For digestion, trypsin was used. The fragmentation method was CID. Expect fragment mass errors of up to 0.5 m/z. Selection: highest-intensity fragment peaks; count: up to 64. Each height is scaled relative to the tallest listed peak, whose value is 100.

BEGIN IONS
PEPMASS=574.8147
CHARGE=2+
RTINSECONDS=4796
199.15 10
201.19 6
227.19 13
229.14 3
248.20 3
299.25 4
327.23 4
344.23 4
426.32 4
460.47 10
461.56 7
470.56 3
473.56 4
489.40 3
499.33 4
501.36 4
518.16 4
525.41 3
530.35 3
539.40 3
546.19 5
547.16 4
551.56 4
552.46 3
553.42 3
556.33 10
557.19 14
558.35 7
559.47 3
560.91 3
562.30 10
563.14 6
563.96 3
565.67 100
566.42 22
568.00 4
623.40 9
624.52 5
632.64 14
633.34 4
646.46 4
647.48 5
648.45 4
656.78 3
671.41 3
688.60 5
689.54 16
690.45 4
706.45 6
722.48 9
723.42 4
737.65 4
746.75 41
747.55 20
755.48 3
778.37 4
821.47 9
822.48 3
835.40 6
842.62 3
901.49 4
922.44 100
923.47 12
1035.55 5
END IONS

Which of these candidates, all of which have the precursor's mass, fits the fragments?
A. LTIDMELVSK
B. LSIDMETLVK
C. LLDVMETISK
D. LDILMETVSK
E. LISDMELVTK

LISDMELVTK, choice E. Per candidate, the matched b and y ions number 4 for A, 6 for B, 5 for C, 5 for D and 10 for E.

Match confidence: confident, 99%
Fragment annotation: 248.20 y2, 460.47 y4, 835.40 y7, 922.44 y8, 1035.55 y9, 227.19 b2, 901.49 b8, 671.41 b6-H2O, 199.15 a2, 565.67 precursor-H2O(2+), 923.47 y8 iso1